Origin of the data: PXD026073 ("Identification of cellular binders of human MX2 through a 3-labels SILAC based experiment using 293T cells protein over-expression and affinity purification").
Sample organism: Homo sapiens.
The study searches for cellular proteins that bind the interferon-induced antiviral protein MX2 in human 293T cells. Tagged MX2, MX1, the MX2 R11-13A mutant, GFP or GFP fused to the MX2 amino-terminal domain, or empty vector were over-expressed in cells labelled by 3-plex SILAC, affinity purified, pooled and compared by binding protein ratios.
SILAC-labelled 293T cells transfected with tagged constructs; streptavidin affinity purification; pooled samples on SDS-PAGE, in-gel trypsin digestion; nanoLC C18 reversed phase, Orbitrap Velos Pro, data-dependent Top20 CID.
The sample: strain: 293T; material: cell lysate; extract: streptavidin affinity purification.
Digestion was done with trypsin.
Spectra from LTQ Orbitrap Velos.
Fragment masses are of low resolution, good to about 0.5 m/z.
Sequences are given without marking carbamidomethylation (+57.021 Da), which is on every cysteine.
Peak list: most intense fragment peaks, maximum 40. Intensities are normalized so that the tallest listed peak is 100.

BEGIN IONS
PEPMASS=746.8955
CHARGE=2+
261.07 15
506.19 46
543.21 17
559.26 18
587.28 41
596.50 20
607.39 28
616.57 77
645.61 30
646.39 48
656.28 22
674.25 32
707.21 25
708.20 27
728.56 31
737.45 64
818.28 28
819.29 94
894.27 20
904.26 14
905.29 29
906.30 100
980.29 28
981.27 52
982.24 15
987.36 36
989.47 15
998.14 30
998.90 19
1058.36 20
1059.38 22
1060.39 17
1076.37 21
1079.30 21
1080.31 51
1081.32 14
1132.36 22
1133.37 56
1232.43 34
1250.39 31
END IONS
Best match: IFVGGLSPDTPEEK(+4.03)
ID confidence: almost certain
PTMs: a SILAC label on K14; Calculated mass: 1491.7759 Da; Error: +0.4 ppm; Explained intensity: 54%; Backbone bonds with an ion: 6 of 13; Source protein: Heterogeneous nuclear ribonucleoprotein D0 (HNRNPD, Q14103); Species: Homo sapiens; Observed mass: 1491.776 Da
Marked peaks:
  261.07 b2
  506.19 y4
  559.26 a6
  587.28 b6
  616.57 y12++
  656.28 b7-H2O
  674.25 b7
  737.45 parent-H2O++
  819.29 y7
  906.30 y8
  987.36 b10
  1058.36 y10-H2O
  1059.38 y10-NH3
  1060.39 y10-NH3 isotope
  1076.37 y10
  1133.37 y11
  1232.43 y12